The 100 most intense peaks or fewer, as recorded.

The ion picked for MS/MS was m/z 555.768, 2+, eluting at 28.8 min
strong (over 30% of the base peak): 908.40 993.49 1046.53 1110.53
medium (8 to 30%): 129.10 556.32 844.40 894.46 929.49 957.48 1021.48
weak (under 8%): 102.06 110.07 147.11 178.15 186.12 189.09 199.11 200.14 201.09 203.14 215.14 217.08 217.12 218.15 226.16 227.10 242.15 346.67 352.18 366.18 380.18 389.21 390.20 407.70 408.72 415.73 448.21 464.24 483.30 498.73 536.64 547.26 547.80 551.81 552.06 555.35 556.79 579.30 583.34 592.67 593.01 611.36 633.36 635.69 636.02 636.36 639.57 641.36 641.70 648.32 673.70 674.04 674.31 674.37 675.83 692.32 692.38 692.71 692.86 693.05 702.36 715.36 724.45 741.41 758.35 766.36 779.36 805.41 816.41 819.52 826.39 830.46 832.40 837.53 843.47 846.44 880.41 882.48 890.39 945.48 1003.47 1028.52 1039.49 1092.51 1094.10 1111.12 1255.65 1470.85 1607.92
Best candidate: SEKRM(+15.99)MEIA
Probability: 0.65
Lower-ranked matches: SEKRMM(+15.99)EIA (confidence 0.35)
Species: Homo sapiens
Fragment ions (first sequence): 102.06 E immonium, 189.09 a2, 203.14 y2, 217.08 b2, 547.26 prec-17(2+), 648.32 b5, 702.36 y6-64, 715.36 b6-64, 766.36 y6, 779.36 b6, 830.46 y7-64, 844.40 b7-64, 880.41 a7, 890.39 b7-18, 894.46 y7, 908.40 b7, 957.48 b8-64, 993.49 a8, 1003.47 b8-18, 1021.48 b8, 1110.53 prec

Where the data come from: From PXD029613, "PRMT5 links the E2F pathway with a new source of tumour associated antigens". Sampled organism(s): Homo sapiens. Measurement was carried out with no protease digestion. MS used: Orbitrap Fusion Lumos.